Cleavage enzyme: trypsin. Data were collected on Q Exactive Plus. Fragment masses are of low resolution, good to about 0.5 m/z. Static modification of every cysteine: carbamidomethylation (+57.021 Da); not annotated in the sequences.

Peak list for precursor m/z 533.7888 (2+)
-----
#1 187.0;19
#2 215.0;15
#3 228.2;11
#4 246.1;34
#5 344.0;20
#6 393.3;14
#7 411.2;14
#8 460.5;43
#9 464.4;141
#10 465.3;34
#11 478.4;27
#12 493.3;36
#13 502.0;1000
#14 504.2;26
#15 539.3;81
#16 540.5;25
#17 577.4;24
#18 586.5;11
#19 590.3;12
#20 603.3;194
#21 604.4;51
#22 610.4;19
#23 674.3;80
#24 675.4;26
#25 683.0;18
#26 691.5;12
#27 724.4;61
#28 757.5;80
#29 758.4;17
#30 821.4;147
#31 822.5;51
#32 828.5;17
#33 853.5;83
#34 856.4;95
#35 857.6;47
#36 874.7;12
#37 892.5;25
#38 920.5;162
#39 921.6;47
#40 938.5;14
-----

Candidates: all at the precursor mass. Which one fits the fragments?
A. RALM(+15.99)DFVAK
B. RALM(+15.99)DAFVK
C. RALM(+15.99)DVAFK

(B)
Ion matches (b and y): 5 for A, 10 for B and 5 for C.

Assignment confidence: 99%
Ion assignments:
m/z 246.1: y2
m/z 393.3: y3
m/z 464.4: y4
m/z 465.3: y4 iso1
m/z 603.3: b5
m/z 604.4: b5 iso1
m/z 674.3: b6
m/z 675.4: b6 iso1
m/z 821.4: b7
m/z 920.5: b8
m/z 921.6: b8 iso1